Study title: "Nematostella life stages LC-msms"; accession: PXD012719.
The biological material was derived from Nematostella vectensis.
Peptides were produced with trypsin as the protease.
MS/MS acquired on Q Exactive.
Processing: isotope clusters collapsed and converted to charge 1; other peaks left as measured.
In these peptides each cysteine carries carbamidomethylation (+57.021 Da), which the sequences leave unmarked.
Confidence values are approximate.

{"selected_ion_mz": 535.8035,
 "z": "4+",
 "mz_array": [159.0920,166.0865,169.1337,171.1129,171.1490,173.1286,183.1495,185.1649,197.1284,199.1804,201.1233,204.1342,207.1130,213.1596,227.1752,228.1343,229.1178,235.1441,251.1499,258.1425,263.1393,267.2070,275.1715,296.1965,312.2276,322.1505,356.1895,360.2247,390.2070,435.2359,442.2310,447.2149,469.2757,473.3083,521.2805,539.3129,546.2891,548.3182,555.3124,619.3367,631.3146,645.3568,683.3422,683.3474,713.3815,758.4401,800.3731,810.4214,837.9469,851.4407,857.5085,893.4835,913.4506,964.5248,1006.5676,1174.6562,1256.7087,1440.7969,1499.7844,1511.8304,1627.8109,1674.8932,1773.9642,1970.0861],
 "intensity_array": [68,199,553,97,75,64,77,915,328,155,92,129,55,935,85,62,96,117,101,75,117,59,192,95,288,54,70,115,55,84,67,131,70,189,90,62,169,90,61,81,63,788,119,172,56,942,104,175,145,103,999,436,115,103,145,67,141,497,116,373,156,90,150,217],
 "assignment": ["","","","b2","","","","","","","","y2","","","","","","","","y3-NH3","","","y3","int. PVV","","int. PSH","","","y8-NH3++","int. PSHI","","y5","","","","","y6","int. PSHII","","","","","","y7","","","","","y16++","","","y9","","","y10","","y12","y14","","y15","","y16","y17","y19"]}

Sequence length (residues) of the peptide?
Residue count: 21.

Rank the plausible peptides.
GLPVVYAPSHIIPIHVGDAGK (firm, 99%)

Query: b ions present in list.
b2.